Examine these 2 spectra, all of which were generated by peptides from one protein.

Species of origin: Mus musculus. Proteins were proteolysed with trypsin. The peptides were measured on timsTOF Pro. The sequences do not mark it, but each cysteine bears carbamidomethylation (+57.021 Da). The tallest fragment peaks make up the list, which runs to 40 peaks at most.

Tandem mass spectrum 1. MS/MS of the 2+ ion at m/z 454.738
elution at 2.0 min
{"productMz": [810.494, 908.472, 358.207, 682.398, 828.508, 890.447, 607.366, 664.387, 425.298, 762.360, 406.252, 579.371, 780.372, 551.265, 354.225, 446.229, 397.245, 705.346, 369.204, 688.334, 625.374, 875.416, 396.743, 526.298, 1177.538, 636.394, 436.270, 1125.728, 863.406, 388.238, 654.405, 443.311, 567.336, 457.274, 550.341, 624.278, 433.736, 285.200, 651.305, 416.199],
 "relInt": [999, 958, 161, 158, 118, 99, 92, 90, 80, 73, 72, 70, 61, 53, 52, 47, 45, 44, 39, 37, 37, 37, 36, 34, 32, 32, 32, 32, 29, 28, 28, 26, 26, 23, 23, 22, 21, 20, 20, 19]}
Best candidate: RKS[Phospho]VPGGK (99%)
Peak labels:
m/z 358.207: y4
m/z 457.274: y5 +V
m/z 624.278: y6 +S[Phospho]
m/z 285.200: b2 +RK
m/z 551.265: b4 +S[Phospho]V
m/z 705.346: b6 +PG
m/z 762.360: b7 +G
m/z 526.298: y6-H3PO4
m/z 354.225: b3-H3PO4
m/z 550.341: b5-H3PO4
m/z 607.366: b6-H3PO4
m/z 664.387: b7-H3PO4
m/z 446.229: precursor-NH3 2+
m/z 908.472: precursor

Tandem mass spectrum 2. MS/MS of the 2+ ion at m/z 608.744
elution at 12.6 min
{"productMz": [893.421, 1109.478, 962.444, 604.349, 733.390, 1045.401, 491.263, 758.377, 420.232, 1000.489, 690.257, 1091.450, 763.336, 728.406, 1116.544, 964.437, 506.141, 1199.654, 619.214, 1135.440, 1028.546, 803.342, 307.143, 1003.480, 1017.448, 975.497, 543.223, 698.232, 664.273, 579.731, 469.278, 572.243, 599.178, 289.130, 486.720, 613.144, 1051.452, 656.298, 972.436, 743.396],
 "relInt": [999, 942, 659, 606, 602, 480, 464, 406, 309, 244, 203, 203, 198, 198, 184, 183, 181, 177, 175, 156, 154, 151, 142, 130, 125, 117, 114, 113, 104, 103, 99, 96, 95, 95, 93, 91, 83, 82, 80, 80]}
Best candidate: M[Dioxidation]CCELALCK (90%)
Peak labels:
m/z 307.143: y2 +CK
m/z 420.232: y3 +L
m/z 491.263: y4 +A
m/z 604.349: y5 +L
m/z 733.390: y6 +E
m/z 893.421: y7 +C
m/z 613.144: b4
m/z 289.130: y2-H2O

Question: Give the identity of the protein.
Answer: Ras/Rap GTPase-activating protein SynGAP (Syngap1, F6SEU4).

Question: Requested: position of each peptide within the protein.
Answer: RKSVPGGK (107-114), MCCELALCK (545-553).

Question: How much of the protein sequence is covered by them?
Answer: Covered: 17 of 1340 residues = 1%.